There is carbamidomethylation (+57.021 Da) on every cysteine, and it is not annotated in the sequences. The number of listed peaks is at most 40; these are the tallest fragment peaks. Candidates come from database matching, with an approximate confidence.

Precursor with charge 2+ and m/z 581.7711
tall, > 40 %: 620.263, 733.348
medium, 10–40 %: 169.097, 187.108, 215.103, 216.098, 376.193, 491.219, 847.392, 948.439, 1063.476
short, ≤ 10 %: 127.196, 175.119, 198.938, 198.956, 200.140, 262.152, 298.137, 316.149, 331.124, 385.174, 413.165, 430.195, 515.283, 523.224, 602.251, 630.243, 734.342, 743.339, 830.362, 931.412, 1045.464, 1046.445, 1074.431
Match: VDTNIEDNSR, 99%
Chemical formula: C45H75N15O21
Calculated monoisotopic mass: 1161.5262 Da
Intensity explained: 89%
Bond coverage: 9 of 9
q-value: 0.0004
Observed mass: 1161.528 Da
Order not fixed by the main ion series: none
Peak identities: 620.263 y5, 733.348 y6, 491.219 y4, 847.392 y7, 948.439 y8, 215.103 b2, 376.193 y3, 1063.476 y9, 216.098 int TN, 187.108 a2, 931.412 y8-NH3, 1046.445 y9-NH3, 430.195 b4, 602.251 y5-H2O, 262.152 y2, 175.119 y1, 830.362 y7-NH3, 316.149 b3, 331.124 int DTN, 1045.464 y9-H2O, 413.165 b4-NH3, 523.224 y9-H2O++, 298.137 b3-H2O

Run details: Cleavage enzyme: trypsin. Fragmented by HCD.